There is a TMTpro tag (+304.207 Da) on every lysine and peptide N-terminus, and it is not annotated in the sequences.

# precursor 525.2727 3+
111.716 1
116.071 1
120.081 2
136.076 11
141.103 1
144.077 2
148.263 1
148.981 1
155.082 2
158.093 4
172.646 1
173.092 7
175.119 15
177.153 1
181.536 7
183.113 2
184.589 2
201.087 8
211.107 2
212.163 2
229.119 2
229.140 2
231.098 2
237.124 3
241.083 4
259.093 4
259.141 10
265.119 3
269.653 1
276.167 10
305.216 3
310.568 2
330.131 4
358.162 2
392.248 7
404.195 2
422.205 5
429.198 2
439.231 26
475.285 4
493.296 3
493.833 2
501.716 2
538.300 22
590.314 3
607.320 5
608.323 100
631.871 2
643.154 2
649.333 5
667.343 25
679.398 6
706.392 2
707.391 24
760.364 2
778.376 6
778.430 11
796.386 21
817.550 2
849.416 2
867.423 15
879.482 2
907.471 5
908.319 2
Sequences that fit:
* STDVAEEVYTR | 99%
Mods: only the fixed ones
Formula: C61[13C]7H109N15[15N]2O25
Monoisotopic mass: 1572.7956 Da
Matched intensity: 88%
Precursor neutral mass: 1572.796 Da
Stretches of unproven order: none
Peak identities: 175.12 = y1, 276.17 = y2, 439.23 = y3, 538.30 = y4, 269.65 = y4^2, 667.34 = y5, 796.39 = y6, 867.42 = y7, 392.25 = b1, 493.30 = b2, 608.32 = b3, 707.39 = b4, 778.43 = b5, 907.47 = b6, 158.09 = y1-NH3, 259.14 = y2-NH3, 422.21 = y3-NH3, 649.33 = y5-H2O, 778.38 = y6-H2O, 849.42 = y7-H2O, 475.29 = b2-H2O, 590.31 = b3-H2O, 679.40 = a4, 879.48 = a6, 173.09 = int(AE-CO), 201.09 = int(AE), 211.11 = int(EV-H2O), 229.12 = int(EV), 231.10 = int(EE-CO), 237.12 = int(YT-CO), 241.08 = int(EE-H2O), 259.09 = int(EE), 265.12 = int(YT), 330.13 = int(AEE), 358.16 = int(EEV), 429.20 = int(VAEE), 136.08 = immonium Y, 305.22 = cleaved tag

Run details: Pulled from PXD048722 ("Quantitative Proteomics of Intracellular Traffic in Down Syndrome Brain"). Origin (species): Mus musculus. Cortex synaptic (Triton-insoluble) fraction; urea/thiourea extraction, barocycler trypsin digestion, TMTpro 16plex labelling, high-pH reversed-phase fractionation with concatenation; nanoLC C18 on Orbitrap Eclipse with FAIMS (CV -45/-60/-75), HCD MS2. Sample details: strain: Ts65Dn x B6C3F1 offspring; material: cerebral cortex synaptic fraction; extract: Triton-insoluble synaptic fraction. Digestion protease: trypsin.